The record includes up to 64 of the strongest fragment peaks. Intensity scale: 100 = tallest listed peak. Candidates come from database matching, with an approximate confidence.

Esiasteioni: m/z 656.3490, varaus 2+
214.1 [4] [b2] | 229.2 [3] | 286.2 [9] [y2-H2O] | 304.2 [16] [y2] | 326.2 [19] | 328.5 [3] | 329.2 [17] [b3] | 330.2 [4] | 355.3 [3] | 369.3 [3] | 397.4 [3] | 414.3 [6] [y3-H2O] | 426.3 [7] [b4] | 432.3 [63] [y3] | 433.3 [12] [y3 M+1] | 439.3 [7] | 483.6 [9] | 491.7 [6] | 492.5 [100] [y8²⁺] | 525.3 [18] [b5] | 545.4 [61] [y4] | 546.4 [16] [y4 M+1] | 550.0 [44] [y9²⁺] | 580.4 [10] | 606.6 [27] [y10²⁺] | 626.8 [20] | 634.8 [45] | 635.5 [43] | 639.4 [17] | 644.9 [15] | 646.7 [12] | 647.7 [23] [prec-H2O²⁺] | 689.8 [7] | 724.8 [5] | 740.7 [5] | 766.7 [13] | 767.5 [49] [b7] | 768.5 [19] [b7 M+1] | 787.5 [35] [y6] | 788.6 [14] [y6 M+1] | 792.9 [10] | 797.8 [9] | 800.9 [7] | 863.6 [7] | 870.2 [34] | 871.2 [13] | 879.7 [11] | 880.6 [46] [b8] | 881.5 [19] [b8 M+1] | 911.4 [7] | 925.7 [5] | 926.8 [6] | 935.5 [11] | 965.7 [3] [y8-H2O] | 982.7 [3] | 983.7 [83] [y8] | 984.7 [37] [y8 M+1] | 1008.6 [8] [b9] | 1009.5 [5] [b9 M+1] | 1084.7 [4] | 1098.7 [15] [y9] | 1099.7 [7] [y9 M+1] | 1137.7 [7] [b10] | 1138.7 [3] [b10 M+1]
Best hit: [Carbamyl]-GLDPVEILQER - high
Modifications: carbamylation on the N-terminus; Elemental formula: C56H94N16O20; Theoretical neutral mass: 1310.6830 Da; Precursor mass error: +0.3 ppm; Intensity explained: 67%; Bonds covered: 9 of 10; Residues whose order the peaks leave open: E6-I7

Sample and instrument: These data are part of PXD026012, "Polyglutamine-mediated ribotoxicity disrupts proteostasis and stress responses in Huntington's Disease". Species in the dataset: Homo sapiens and Mus musculus. Digested with trypsin. Fragment m/z values are accurate only to about 0.5.